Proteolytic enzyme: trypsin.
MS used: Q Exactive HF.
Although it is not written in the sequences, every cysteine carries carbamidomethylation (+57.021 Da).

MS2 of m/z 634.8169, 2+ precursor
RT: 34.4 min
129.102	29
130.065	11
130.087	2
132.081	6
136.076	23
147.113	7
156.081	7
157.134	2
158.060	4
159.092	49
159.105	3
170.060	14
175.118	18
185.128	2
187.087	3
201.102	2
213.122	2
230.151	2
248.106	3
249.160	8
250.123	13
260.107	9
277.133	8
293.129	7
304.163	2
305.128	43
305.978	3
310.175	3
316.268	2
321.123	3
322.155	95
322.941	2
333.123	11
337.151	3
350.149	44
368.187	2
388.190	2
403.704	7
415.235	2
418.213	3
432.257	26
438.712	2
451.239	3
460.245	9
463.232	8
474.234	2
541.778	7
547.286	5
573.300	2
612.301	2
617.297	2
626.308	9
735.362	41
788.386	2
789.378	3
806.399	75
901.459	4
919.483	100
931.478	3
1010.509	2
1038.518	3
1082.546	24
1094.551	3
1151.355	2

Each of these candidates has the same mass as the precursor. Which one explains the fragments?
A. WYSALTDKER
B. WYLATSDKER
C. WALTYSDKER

The answer is WYLATSDKER, option B. Count of matched b and y ions: 9 for A, 14 for B and 6 for C.

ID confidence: 0.99
Assignments: {"Y immonium": 136.076, "int. LA-CO": 157.134, "W immonium": 159.092, "y1": 175.118, "int. LA": 185.128, "y2": 304.163, "a2": 322.155, "b2": 350.149, "y6^2": 368.187, "y7^2": 403.704, "y3-NH3": 415.235, "y3": 432.257, "y8-H2O^2": 451.239, "y8^2": 460.245, "b3": 463.232, "b8-H2O^2": 474.234, "y9^2": 541.778, "y4": 547.286, "p-NH3^2": 626.308, "y6": 735.362, "y7-H2O": 788.386, "y7-NH3": 789.378, "y7": 806.399, "y8": 919.483, "y9": 1082.546}